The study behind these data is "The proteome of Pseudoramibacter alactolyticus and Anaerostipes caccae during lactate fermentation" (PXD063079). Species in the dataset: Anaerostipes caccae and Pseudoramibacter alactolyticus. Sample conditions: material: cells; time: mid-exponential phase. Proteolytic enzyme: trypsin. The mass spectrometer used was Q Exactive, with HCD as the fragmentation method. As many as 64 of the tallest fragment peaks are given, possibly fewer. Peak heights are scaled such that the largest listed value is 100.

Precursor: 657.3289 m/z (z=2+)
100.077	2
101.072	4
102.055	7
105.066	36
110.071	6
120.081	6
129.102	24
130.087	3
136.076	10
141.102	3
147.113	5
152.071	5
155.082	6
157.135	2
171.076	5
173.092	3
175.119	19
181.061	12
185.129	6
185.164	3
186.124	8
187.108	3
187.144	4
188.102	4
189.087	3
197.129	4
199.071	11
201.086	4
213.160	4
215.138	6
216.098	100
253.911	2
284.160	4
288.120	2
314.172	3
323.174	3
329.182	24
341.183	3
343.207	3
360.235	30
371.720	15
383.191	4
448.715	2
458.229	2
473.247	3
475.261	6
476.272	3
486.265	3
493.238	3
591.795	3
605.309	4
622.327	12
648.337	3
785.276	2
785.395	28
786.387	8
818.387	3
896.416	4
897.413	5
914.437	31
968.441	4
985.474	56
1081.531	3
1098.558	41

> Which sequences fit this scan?
1) SQLAEYFDGKR	0.99

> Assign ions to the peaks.
imm(Q) at 101.072, imm(E) at 102.055, imm(F) at 120.081, imm(Y) at 136.076, int(LA-CO) at 157.135, int(AE-CO) at 173.092, y1 at 175.119, int(LA) at 185.129, int(GK) at 186.124, a2 at 188.102, b2-NH3 at 199.071, int(AE) at 201.086, b2 at 216.098, int(LAE) at 314.172, b3 at 329.182, y3-NH3 at 343.207, y3 at 360.235, b4-NH3 at 383.191, y7-H2O++ at 448.715, y4 at 475.261, y8++ at 493.238, y5-NH3 at 605.309, y5 at 622.327, y6 at 785.395, y7-NH3 at 897.413, y7 at 914.437, y8-NH3 at 968.441, y8 at 985.474, y9-NH3 at 1081.531, y9 at 1098.558

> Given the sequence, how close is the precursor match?
A theoretical m/z of 657.3279 puts the error at +1.6 ppm.

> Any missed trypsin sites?
Missed cleavages: 1; C-terminal to K10.

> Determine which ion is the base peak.
Peak m/z 216.098 -> b2: the first 2 residues (SQ), charge 1+.

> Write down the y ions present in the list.
y1, y3, y4, y5, y6, y7, y8 and y9.